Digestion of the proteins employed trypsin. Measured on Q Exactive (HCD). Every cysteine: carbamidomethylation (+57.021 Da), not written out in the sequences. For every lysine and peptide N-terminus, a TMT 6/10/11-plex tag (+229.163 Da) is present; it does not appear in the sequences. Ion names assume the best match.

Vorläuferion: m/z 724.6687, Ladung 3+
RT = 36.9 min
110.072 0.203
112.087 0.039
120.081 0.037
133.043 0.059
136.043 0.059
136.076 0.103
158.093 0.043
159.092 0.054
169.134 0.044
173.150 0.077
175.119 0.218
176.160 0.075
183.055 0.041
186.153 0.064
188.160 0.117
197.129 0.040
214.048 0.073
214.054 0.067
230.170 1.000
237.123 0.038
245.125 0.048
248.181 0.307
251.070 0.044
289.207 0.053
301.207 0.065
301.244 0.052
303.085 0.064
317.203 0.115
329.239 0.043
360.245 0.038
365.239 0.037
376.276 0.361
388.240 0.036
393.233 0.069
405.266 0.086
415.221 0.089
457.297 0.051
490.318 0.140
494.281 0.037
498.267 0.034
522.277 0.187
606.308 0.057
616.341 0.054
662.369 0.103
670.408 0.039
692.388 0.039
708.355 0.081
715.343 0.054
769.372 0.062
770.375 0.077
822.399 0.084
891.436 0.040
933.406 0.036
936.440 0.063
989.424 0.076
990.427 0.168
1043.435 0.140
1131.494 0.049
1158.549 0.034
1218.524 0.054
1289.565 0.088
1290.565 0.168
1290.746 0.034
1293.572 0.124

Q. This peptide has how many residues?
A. The peptide has 14 residues.

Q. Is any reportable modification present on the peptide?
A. No, none.

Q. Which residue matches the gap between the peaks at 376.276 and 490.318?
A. The gap equals 114.042 and corresponds to asparagine (N), which has a residue mass of 114.043.

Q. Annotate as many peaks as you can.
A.
mz,ion
376.276,y1 +K
490.318,y2 +N
662.369,y4 +GD
891.436,y6 +ND
393.233,b1 +Y
522.277,b2 +E
708.355,b3 +W
822.399,b4 +N
936.440,b5 +N
365.239,a1
494.281,a2
133.043,imm. C(cam)
136.076,imm. Y
159.092,imm. W
230.170,tag ion

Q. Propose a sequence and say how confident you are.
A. YEWNNNCANDGDNK
Reliability: 99%